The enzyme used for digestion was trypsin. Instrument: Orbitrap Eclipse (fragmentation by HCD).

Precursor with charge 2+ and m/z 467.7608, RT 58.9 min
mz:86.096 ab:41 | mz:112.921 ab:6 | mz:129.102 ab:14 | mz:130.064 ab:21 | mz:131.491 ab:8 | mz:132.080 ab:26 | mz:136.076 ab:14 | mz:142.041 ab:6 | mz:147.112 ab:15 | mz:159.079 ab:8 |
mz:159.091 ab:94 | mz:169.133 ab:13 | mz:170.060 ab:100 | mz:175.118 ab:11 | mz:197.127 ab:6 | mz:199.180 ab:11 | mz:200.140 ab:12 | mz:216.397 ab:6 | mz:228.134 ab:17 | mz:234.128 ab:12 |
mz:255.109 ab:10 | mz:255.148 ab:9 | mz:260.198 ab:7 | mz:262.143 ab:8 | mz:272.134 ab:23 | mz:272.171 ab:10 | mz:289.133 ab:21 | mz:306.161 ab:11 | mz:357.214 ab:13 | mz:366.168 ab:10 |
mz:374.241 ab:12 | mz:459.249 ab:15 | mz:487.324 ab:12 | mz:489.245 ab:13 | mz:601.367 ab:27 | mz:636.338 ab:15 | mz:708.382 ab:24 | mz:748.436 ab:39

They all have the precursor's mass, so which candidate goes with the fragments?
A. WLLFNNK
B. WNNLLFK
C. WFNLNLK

WFNLNLK, listed as C.

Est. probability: 0.99
Fragment ions: imm(L/I) (86.096), y1-H2O (129.102), y1 (147.112), imm(W) (159.091), y2 (260.198), a2 (306.161), y3-NH3 (357.214), y3 (374.241), p-NH3 2+ (459.249), y4 (487.324), int FNLN (489.245), y5 (601.367), y6 (748.436)